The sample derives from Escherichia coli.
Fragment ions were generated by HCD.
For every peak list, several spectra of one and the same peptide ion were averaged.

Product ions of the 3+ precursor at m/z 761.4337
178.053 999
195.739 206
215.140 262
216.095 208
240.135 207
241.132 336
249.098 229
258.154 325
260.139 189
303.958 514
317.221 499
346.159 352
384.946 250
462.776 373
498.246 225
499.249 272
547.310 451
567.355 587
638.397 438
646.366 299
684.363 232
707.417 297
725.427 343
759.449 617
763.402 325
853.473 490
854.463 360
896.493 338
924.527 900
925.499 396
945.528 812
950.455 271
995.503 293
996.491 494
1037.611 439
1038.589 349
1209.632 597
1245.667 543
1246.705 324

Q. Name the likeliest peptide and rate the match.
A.
#1 TRPIVASQAIGDKWLVTEGLK [0.99]

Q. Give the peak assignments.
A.
216.10 SQ internal
240.14 b2-H2O
241.13 b2-NH3
258.15 b2
317.22 y3
462.78 b9++
547.31 y5
567.36 b5
638.40 b6
646.37 y6
707.42 b7-H2O
725.43 b7
759.45 y7
853.47 b8
854.46 b8 isotope
924.53 b9
945.53 y8
1037.61 b10
1209.63 b12
1245.67 y11

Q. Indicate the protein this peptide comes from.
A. Multidrug efflux pump subunit AcrA (acrA, P0AE06), residues 334 to 354.

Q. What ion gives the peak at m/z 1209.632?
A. It is b12 at m/z 1209.632: the first 12 residues (TRPIVASQAIGD), charge 1+.